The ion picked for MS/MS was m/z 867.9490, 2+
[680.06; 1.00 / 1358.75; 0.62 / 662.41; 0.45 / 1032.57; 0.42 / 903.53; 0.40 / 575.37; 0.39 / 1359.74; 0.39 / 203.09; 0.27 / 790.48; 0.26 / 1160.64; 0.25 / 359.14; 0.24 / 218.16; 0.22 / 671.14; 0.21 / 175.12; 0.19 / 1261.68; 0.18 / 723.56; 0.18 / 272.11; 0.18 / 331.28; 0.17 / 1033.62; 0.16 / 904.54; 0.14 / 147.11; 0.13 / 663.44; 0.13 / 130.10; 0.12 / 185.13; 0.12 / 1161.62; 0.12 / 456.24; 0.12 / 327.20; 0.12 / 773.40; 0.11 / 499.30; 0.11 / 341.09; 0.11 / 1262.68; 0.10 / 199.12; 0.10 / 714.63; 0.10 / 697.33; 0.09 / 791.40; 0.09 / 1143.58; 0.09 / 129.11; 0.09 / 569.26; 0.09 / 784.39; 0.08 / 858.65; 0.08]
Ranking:
  TTSSPTQELQSPFLAK, 99%
PTMs: none | Molecular formula: C76H123N19O27 | Theoretical neutral mass: 1733.8836 Da | Precursor mass error: -0.1 ppm | Neutral mass: 1733.883 Da | Stretches of unproven order: P12-F13
Fragment ions: 129.11 -> y1-H2O | 130.10 -> y1-NH3 | 147.11 -> y1 | 175.12 -> a2 | 185.13 -> b2-H2O | 203.09 -> b2 | 218.16 -> y2 | 272.11 -> b3-H2O | 331.28 -> y3 | 359.14 -> b4-H2O | 456.24 -> b5-H2O | 575.37 -> y5 | 662.41 -> y6 | 663.44 -> y6 isotope | 680.06 -> y12++ | 714.63 -> y13-H2O++ | 723.56 -> y13++ | 773.40 -> y7-NH3 | 790.48 -> y7 | 791.40 -> y7 isotope | 903.53 -> y8 | 904.54 -> y8 isotope | 1032.57 -> y9 | 1033.62 -> y9 isotope | 1143.58 -> y10-NH3 or b11-NH3 | 1160.64 -> y10 | 1161.62 -> y10 isotope | 1261.68 -> y11 | 1262.68 -> y11 isotope | 1358.75 -> y12 | 1359.74 -> y12 isotope

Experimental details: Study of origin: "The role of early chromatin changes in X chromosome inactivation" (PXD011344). Sampled organism(s): Mus musculus. Sample details: strain: TX1072 female embryonic stem cell line or derived clone; material: embryonic stem cell nuclear extract; extract: anti-FLAG immunoprecipitation, on-bead digest. Digested with trypsin. Which instrument and fragmentation? Orbitrap Fusion and HCD. Low-resolution MS/MS; allow 0.5 m/z on fragment masses.